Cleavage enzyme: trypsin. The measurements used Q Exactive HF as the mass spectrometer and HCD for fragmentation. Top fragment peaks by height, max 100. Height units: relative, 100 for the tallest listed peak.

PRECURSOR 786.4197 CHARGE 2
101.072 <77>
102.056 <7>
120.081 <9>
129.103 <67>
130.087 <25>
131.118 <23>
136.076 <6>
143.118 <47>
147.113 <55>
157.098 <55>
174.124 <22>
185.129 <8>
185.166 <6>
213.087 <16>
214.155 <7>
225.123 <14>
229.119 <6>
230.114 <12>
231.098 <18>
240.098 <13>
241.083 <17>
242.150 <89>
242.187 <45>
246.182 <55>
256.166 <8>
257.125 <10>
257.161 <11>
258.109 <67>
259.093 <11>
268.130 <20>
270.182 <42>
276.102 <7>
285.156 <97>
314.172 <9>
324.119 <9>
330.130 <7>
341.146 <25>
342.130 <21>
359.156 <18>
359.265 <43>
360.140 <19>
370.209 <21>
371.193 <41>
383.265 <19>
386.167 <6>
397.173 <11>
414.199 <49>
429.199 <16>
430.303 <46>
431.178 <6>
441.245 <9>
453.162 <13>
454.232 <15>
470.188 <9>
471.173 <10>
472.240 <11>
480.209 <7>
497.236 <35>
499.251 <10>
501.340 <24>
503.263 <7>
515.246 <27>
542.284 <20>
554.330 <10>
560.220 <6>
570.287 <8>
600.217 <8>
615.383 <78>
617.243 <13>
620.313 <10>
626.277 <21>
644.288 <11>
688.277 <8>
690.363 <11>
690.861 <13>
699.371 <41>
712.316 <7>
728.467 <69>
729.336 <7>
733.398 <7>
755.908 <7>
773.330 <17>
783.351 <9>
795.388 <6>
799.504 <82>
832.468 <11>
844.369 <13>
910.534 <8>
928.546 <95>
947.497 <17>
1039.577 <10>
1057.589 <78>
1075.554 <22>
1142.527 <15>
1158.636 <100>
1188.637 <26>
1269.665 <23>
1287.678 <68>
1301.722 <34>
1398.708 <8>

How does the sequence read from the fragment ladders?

Precursor: m/z 786.4197; charge: 2+; neutral mass: 1570.825 Da.

y ladder, read from the C-terminal end, beginning with water plus a proton (19.018):
y1 147.113: +128.095 = K
y2 246.182: +99.069 = V
y3 359.265: +113.083 = L/I
y4 430.303: +71.038 = A
y5 501.340: +71.037 = A
y6 615.383: +114.043 = N
y7 728.467: +113.084 = L/I
y8 799.504: +71.037 = A
y9 928.546: +129.042 = E
y10 1057.589: +129.043 = E
y11 1158.636: +101.047 = T
y12 1287.678: +129.042 = E
The gap from the last y ion to the whole peptide (MH+) is 284.15, which corresponds to a gap that could be Q + R

Reading the b ions from the N-terminus, with a proton (1.007) as the start:
b? 157.098: +156.091 = a gap that could be R, or G + V
b? 285.156: +128.058 = Q
b? 414.199: +129.043 = E
b? 515.246: +101.047 = T
b? 644.288: +129.042 = E
b? 773.330: +129.042 = E
b? 844.369: +71.039 = A
b? 1142.527: +298.158 = a stretch that the mass alone does not identify

Sequence with mass gaps: [156.091 Da]QETEEALNAALVK. Leu and Ile weigh the same, so both are written L.

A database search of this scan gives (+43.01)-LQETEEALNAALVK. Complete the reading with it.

- (+43.01)-L: calculated 156.090, observed 156.091
Whole peptide: calculated 1570.820 Da, measured 1570.825.

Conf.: fairly high
Labelled peaks:
1158.636  y11
285.156  b2
928.546  y9
799.504  y8
615.383  y6
1057.589  y10
101.072  Q immonium
728.467  y7
1287.678  y12
129.103  a1
258.109  int(QE)
157.098  b1
246.182  y2
147.113  y1
414.199  b3
430.303  y4
359.265  y3
699.371  y13-H2O++
497.236  b4-H2O
515.246  b4
341.146  int(QET-H2O)
130.087  y1-NH3
501.340  y5
1269.665  y12-H2O
342.130  int(ETE-H2O)
626.277  b5-H2O
370.209  int(ALNA)
268.130  b2-NH3
360.140  int(ETE)
231.098  int(ET)
359.156  int(QET)
241.083  int(EE-H2O)
773.330  b6
213.087  int(ET-H2O)
1142.527  b10
844.369  b7
240.098  int(QE-H2O)
230.114  int(QE-CO)
397.173  b3-NH3
644.288  b5
257.161  a2
259.093  int(EE)
1039.577  y10-H2O
257.125  int(NAA)
314.172  int(EAL)
256.166  int(AAL)
185.129  int(AL)
1398.708  y13-NH3
910.534  y9-H2O
102.056  E immonium
330.130  int(EEA)
431.178  int(TEEA)